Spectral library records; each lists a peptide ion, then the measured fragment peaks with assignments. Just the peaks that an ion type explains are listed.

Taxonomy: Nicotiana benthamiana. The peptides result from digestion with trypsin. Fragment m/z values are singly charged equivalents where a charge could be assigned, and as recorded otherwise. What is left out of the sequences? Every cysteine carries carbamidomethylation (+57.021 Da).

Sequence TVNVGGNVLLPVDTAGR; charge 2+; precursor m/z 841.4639
173.128: 18% [a2]
175.119: 5% [y1]
186.123: 14% [int VN-CO]
201.123: 15% [b2]
214.118: 10% [int VN]
315.166: 38% [b3]
328.161: 4% [int NVGG]
386.239: 7% [a4]
404.225: 11% [y4]
414.234: 8% [b4]
519.252: 5% [y5]
625.292: 6% [b7-NH3]
642.319: 3% [b7]
715.372: 100% [y7]
724.361: 8% [b8-NH3]
741.388: 10% [b8]
828.456: 42% [y8]
837.446: 5% [b9-NH3]
854.470: 4% [b9]
941.540: 68% [y9]
1040.608: 18% [y10]
1154.650: 11% [y11]
1211.673: 22% [y12]
1251.677: 4% [y13-NH3]
1268.694: 83% [y13]
1367.762: 15% [y14]
1481.804: 8% [y15]
Estimated probability: 0.99

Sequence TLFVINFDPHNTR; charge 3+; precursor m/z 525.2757
120.081: 33% [imm F]
175.119: 3% [y1]
185.165: 7% [int VI-CO]
187.144: 90% [a2]
213.160: 3% [int VI]
215.139: 28% [b2]
219.149: 26% [int FV-CO]
228.134: 9% [int IN]
233.164: 2% [int LF-CO]
234.123: 3% [int NF-CO]
247.144: 19% [int FV]
261.160: 2% [int LF]
262.118: 4% [int NF]
327.202: 2% [int VIN]
360.227: 3% [int LFV]
362.207: 8% [b3]
370.178: 2% [y6^2]
377.145: 3% [int NFD]
390.209: 5% [y3]
461.275: 2% [b4]
490.229: 4% [int INFD]
527.268: 9% [y4]
624.320: 100% [y5]
739.347: 15% [y6]
886.415: 19% [y7]
983.433: 4% [y8-NH3]
1000.458: 42% [y8]
1096.515: 5% [y9-NH3]
1113.542: 40% [y9]
1342.657: 2% [y11-NH3]
1359.681: 6% [y11]
Estimated probability: 0.99

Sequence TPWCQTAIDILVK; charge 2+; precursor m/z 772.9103
101.071: 34% [imm Q]
129.102: 69% [y1-H2O]
130.086: 33% [y1-NH3]
147.113: 81% [y1]
159.091: 100% [imm W]
171.113: 65% [a2]
199.107: 37% [b2]
229.118: 30% [int ID]
246.181: 41% [y2]
872.544: 33% [y8]
1000.596: 31% [y9]
1073.465: 64% [b9]
1160.632: 77% [y10]
1186.552: 31% [b10]
1346.716: 28% [y11]
1443.760: 78% [y12]
Estimated probability: 0.99

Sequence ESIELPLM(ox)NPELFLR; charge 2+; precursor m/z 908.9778
102.055: 2% [a1]
175.119: 3% [y1]
183.149: 2% [int LP-CO]
199.071: 2% [b2-H2O]
201.123: 2% [int SI]
211.144: 2% [int LP]
217.082: 4% [b2]
243.134: 8% [int IE]
312.155: 12% [b3-H2O]
330.166: 7% [b3]
356.218: 2% [int IEL]
358.180: 3% [int PLM(ox)]
431.214: 2% [a4]
435.271: 3% [y3]
441.198: 11% [b4-H2O]
459.208: 14% [b4]
472.223: 2% [int PLM(ox)N]
544.298: 3% [a5]
554.281: 3% [b5-H2O]
572.292: 2% [b5]
774.450: 9% [y6]
888.494: 8% [y7]
971.532: 2% [y8-CH4SO]
1035.529: 6% [y8]
1148.613: 4% [y9]
1181.667: 38% [y10-CH4SO]
1245.665: 100% [y10]
1294.752: 4% [y11-CH4SO]
1358.750: 18% [y11]
1487.792: 4% [y12]
Estimated probability: 0.99